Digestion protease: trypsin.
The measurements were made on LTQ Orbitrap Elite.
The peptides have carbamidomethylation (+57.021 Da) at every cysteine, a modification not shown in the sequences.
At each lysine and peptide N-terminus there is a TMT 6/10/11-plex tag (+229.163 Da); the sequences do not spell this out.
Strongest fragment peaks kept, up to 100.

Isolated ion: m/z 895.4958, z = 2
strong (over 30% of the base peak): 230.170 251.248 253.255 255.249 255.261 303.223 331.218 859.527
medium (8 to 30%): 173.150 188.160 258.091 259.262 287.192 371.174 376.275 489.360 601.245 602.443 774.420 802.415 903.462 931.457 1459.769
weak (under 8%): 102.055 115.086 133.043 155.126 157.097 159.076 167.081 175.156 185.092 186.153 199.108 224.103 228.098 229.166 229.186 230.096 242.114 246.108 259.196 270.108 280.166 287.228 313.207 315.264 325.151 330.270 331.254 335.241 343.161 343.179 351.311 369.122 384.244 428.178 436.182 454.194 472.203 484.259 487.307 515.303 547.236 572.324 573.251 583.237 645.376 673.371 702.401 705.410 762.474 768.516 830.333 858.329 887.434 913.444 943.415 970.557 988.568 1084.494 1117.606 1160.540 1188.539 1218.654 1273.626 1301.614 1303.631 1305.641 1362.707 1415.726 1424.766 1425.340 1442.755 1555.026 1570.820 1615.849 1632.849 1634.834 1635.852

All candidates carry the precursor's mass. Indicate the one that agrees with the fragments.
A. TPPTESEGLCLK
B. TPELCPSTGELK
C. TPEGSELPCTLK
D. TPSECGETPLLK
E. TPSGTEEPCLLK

Option E.

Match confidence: confident
Assignments: y1 at 376.28, y2 at 489.36, y3 at 602.44, y4 at 762.47, y5 at 859.53, y6 at 988.57, y7 at 1117.61, y8 at 1218.65, y10 at 1362.71, y11 at 1459.77, b1 at 331.22, b3 at 515.30, b4 at 572.32, b5 at 673.37, b6 at 802.42, b7 at 931.46, b9 at 1188.54, b10 at 1301.61, y6-H2O at 970.56, b7-H2O at 913.44, a1 at 303.22, a3 at 487.31, a5 at 645.38, a6 at 774.42, a7 at 903.46, a9 at 1160.54, a10 at 1273.63, PSG-H2O internal at 224.10, SGT-H2O internal at 228.10, PSG internal at 242.11, SGT internal at 246.11, PSGT internal at 343.16, PCL internal at 371.17, PSGTE internal at 472.20, PCLL internal at 484.26, PSGTEE internal at 601.25, immonium E at 102.06, immonium C(cam) at 133.04, tag ion at 230.17